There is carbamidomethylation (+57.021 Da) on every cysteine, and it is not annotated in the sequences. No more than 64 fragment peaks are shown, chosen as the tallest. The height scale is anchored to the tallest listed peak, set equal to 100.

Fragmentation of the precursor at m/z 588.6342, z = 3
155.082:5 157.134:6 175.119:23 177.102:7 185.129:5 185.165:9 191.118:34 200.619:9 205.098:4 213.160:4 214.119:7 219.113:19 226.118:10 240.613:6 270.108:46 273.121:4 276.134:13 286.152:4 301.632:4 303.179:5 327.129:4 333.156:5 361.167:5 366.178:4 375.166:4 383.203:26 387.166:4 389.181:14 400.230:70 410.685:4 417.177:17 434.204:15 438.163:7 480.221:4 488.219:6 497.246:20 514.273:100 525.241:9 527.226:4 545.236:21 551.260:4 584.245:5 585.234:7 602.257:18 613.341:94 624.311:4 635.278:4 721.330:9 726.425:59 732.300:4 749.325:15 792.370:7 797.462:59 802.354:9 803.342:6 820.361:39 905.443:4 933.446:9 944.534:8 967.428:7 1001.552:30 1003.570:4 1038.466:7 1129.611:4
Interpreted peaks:
mz,ion
175.119,y1+
303.179,y2+
400.230,y3+
200.619,y3++
514.273,y4+
613.341,y5+
726.425,y6+
797.462,y7+
944.534,y8+
1001.552,y9+
1129.611,y10+
219.113,b2+
488.219,b5+
635.278,b6+
820.361,b8+
967.428,b9+
1038.466,b10+
286.152,y2-NH3+
383.203,y3-NH3+
497.246,y4-NH3+
802.354,b8-H2O+
803.342,b8-NH3+
191.118,a2+
792.370,a8+
155.082,internal PG
157.134,internal AL-CO
177.102,internal GF-CO
185.129,internal AL
185.165,internal LV-CO
205.098,internal GF
213.160,internal LV
214.119,internal VN
226.118,internal PQ
270.108,internal PGD
276.134,internal FQ
333.156,internal FQG
417.177,internal PGDF
480.221,internal FQGF
545.236,internal PGDFQ
602.257,internal PGDFQG
Likeliest peptide: FAPGDFQGFALVNPQR
Confidence in the match: 99%
Formula: C82H118N22O22
Bond coverage: 12 of 15
Precursor neutral mass: 1762.881 Da
Residues the ladder does not order: F1-A2, P3-D5

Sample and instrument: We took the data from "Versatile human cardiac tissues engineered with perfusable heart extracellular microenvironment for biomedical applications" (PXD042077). The sample was sourced from Sus scrofa domesticus. Conditions of this sample: material: decellularized heart extracellular matrix hydrogel. The protein sample was treated with trypsin for digestion. Fragmentation was carried out by HCD, with Q Exactive HF as the instrument.